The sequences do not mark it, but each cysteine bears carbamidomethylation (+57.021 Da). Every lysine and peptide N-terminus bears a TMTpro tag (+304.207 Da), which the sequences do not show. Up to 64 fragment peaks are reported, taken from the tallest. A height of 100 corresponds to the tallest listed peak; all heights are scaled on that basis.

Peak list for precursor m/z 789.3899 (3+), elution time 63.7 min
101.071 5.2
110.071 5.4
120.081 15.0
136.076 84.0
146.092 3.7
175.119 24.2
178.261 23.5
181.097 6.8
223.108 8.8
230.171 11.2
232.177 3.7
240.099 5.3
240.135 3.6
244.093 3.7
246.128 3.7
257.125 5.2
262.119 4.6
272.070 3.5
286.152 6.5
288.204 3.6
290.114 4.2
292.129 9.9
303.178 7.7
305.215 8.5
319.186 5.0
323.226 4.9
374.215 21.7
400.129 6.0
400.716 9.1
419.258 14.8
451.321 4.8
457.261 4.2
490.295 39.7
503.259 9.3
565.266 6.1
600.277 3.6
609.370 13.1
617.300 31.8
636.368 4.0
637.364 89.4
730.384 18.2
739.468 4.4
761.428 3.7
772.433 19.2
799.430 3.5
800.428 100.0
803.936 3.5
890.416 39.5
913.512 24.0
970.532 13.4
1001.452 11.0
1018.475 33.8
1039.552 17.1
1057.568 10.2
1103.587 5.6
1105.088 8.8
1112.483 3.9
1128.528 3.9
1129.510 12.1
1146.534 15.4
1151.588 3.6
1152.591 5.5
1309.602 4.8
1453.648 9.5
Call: NAFYIGSYQQCINEAQR [secure]
PTMs: only the fixed ones | Formula: C97[13C]7H157N27[15N]2O32S | Calculated mass: 2365.1446 Da | Cleavages seen: 16 of 16 | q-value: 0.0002 | Protein's organism: Mus musculus | Precursor neutral mass: 2365.148 Da
Interpreted peaks:
101.071 5.2 [imm. Q]
110.071 5.4 [none]
120.081 15.0 [imm. F]
136.076 84.0 [imm. Y]
146.092 3.7 [none]
175.119 24.2 [y1+]
178.261 23.5 [none]
181.097 6.8 [none]
223.108 8.8 [none]
230.171 11.2 [none]
232.177 3.7 [none]
240.099 5.3 [none]
240.135 3.6 [none]
244.093 3.7 [internal NE]
246.128 3.7 [none]
257.125 5.2 [internal QQ]
262.119 4.6 [none]
272.070 3.5 [none]
286.152 6.5 [y2-NH3+]
288.204 3.6 [none]
290.114 4.2 [none]
292.129 9.9 [internal YQ]
303.178 7.7 [y2+]
305.215 8.5 [tag ion]
319.186 5.0 [none]
323.226 4.9 [none]
374.215 21.7 [y3+]
400.129 6.0 [none]
400.716 9.1 [none]
419.258 14.8 [b1+]
451.321 4.8 [none]
457.261 4.2 [none]
490.295 39.7 [b2+]
503.259 9.3 [y4+]
565.266 6.1 [none]
600.277 3.6 [y5-NH3+]
609.370 13.1 [a3+]
617.300 31.8 [y5+]
636.368 4.0 [none]
637.364 89.4 [b3+]
730.384 18.2 [y6+]
739.468 4.4 [none]
761.428 3.7 [none]
772.433 19.2 [a4+]
799.430 3.5 [none]
800.428 100.0 [b4+]
803.936 3.5 [none]
890.416 39.5 [y7+]
913.512 24.0 [b5+]
970.532 13.4 [b6+]
1001.452 11.0 [y8-NH3+]
1018.475 33.8 [y8+]
1039.552 17.1 [b7-H2O+]
1057.568 10.2 [b7+]
1103.587 5.6 [none]
1105.088 8.8 [none]
1112.483 3.9 [none]
1128.528 3.9 [y9-H2O+]
1129.510 12.1 [y9-NH3+]
1146.534 15.4 [y9+]
1151.588 3.6 [none]
1152.591 5.5 [none]
1309.602 4.8 [y10+]
1453.648 9.5 [y12+]

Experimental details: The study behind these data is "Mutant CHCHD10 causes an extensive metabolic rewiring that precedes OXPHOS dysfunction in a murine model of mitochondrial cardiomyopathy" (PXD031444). The biological material was derived from Mus musculus. Sample conditions: material: heart. Enzymatic digestion was performed using trypsin. MS/MS on Orbitrap Fusion Lumos, fragmentation by HCD.